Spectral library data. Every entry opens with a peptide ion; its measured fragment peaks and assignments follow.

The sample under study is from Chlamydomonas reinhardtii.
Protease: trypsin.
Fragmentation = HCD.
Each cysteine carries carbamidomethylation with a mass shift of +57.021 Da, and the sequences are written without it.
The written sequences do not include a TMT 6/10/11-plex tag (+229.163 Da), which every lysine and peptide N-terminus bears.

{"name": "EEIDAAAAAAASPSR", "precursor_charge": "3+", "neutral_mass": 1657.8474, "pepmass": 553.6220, "mz": [538.287,787.399,716.363,858.436,175.118,537.785,588.307,215.138,659.344,517.270,376.274,230.169,429.722,394.203,446.233,342.175,197.127,143.081,730.380,312.117,115.086,505.316,214.081,576.353,488.253,929.474,185.091,529.774,213.086,708.359,465.240,285.118,120.080,359.201,270.107,672.836,158.092,214.117,296.159,601.336,155.081,801.417,709.377,1058.544,243.133,112.087,183.148,141.065,169.096,463.305,529.313,901.459,383.154,529.274,358.685,594.346,595.800,225.122,288.118,900.454,159.076,918.473,141.101,961.487,499.260,187.070,786.394,447.311,873.461,723.421,190.052,872.458,830.441,186.086,365.143,110.071,299.169,211.143,429.208,248.179,644.327,570.297,170.117,1057.537,229.117,287.175,433.218,136.075,116.070,226.117,491.300,579.285,245.123,848.405,268.164,847.400,707.852,604.384,487.305,157.133], "y": [1.00,0.79,0.77,0.54,0.49,0.48,0.40,0.39,0.37,0.37,0.32,0.26,0.26,0.24,0.23,0.20,0.20,0.19,0.19,0.17,0.16,0.16,0.16,0.15,0.15,0.14,0.13,0.13,0.13,0.13,0.12,0.12,0.12,0.11,0.11,0.11,0.10,0.09,0.09,0.09,0.08,0.08,0.08,0.07,0.07,0.07,0.07,0.06,0.06,0.06,0.06,0.06,0.06,0.06,0.05,0.05,0.05,0.05,0.05,0.05,0.04,0.04,0.04,0.04,0.04,0.04,0.04,0.04,0.04,0.04,0.04,0.04,0.04,0.04,0.04,0.04,0.04,0.04,0.04,0.04,0.04,0.04,0.04,0.04,0.03,0.03,0.03,0.03,0.03,0.03,0.03,0.03,0.03,0.03,0.03,0.03,0.03,0.03,0.03,0.03], "annotation": ["","b(5)","b(4)","b(6)","y(1)","","y(6)","int. EI-CO","y(7)","y(5)","","intact tag","","","y(4)","y(3)-NH3","","int. AA","y(8)","","int. AA-CO","","","","b(2)","b(7)","int. SP","","","","","","","y(3)","","","y(1)-NH3","int. AAA","","b(3)","","y(9)","","","int. EI","imm. R-NH3","","int. AS-H2O","","","","","","","","","","int. EI-H2O","","","int. AS","","","","y(5)-H2O","int. DA","","","y(10) iso1","","","y(10)","a(6)","","","","","","y(4)-NH3","","","y(6)-H2O","","","int. ID","","","","","","","","y(2)-NH3","","","","","","",""]}
P(correct): 99%